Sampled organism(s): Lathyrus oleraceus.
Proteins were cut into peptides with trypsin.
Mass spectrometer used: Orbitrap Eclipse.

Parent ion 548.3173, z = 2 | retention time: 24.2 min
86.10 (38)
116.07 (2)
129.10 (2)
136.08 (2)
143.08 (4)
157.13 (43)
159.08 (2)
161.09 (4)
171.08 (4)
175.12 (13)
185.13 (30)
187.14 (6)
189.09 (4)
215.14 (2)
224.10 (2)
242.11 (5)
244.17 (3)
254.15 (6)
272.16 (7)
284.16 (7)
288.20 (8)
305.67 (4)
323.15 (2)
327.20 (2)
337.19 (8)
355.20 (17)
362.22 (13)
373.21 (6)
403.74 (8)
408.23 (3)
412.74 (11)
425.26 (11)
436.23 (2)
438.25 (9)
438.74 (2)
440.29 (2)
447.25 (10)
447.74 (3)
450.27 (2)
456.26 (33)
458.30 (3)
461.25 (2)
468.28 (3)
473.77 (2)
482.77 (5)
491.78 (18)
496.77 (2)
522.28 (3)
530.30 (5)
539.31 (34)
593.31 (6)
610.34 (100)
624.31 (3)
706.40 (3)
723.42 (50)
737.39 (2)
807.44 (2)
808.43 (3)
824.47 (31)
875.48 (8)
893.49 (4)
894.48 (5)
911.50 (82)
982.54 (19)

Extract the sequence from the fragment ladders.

Precursor: m/z 548.3173; charge: 2+; neutral mass: 1094.620 Da.

With water plus a proton (19.018) as the starting point, the y ladder from the C-terminus reads:
y1 175.12: +156.10 = R
y2 288.20: +113.08 = L/I
y3 425.26: +137.06 = H
y4 539.31: +114.05 = N
y5 610.34: +71.03 = A
y6 723.42: +113.08 = L/I
y7 824.47: +101.05 = T
y8 911.50: +87.03 = S
y9 982.54: +71.04 = A
Last y ion to MH+: 113.09 = L/I

For the b series, read from the N-terminus and start from a proton (1.007):
b2 185.13: +184.12 = a gap consistent with A + L/I
b3 272.16: +87.03 = S
b4 373.21: +101.05 = T
b 808.43: +435.22 = an open gap
Remainder from the last b ion to MH+ minus water: 269.19 = a gap consistent with L/I + R

The sequence assigned to this spectrum is LASTIANHIR, and its computed mass is 1094.620 Da. Caveat: nothing in these steps tells L from I.

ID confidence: very high
Fragment ions:
175.12 → y1
288.20 → y2
425.26 → y3
539.31 → y4
610.34 → y5
305.67 → y5++
723.42 → y6
362.22 → y6++
824.47 → y7
412.74 → y7++
911.50 → y8
456.26 → y8++
982.54 → y9
491.78 → y9++
185.13 → b2
272.16 → b3
373.21 → b4
808.43 → b8
408.23 → y3-NH3
522.28 → y4-NH3
593.31 → y5-NH3
706.40 → y6-NH3
807.44 → y7-NH3
403.74 → y7-H2O++
893.49 → y8-H2O
894.48 → y8-NH3
447.25 → y8-H2O++
447.74 → y8-NH3++
482.77 → y9-H2O++
254.15 → b3-H2O
355.20 → b4-H2O
468.28 → b5-H2O
157.13 → a2
244.17 → a3
159.08 → int. AS
161.09 → int. ST-CO
171.08 → int. ST-H2O
187.14 → int. TI-CO
189.09 → int. ST
215.14 → int. TI
323.15 → int. ANH
436.23 → int. IANH
86.10 → imm L/I